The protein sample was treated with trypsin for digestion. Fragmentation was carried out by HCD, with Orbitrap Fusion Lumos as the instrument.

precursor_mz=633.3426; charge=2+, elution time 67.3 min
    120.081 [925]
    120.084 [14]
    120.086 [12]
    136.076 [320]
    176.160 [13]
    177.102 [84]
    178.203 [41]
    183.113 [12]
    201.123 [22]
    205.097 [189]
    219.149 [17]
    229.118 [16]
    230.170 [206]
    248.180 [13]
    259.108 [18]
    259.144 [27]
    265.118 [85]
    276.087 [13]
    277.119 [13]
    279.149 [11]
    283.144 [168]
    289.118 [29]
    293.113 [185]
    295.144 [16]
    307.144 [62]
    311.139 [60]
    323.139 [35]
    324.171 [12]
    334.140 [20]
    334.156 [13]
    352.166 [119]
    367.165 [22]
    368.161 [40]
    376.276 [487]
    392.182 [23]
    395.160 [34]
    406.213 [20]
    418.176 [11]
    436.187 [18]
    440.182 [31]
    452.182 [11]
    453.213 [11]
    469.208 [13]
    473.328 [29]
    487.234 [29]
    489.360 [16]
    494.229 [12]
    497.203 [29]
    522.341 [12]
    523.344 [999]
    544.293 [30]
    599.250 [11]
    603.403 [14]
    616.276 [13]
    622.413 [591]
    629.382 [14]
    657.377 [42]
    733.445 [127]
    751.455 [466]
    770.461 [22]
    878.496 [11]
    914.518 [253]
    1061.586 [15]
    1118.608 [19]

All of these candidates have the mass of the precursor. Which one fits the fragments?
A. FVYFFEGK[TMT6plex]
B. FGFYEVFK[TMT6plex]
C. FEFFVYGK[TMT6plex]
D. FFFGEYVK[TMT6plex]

Candidate B. b and y ions matched in the spectrum: 2 for A, 9 for B, 3 for C and 3 for D.

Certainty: 99%
Peak annotations:
imm F: 120.081
imm Y: 136.076
a(2): 177.102
internal EV-28: 201.123
b(2): 205.097
internal EV: 229.118
intact tag: 230.170
internal YE-28: 265.118
internal FY-28: 283.144
internal YE: 293.113
internal FY: 311.139
a(3): 324.171
b(3)-18: 334.156
b(3): 352.166
internal GFY: 368.161
y(1): 376.276
internal YEV: 392.182
internal FYE: 440.182
internal GFYE: 497.203
y(2): 523.344
y(3): 622.413
y(4)-18: 733.445
y(4): 751.455
y(5): 914.518
y(6): 1061.586
y(7): 1118.608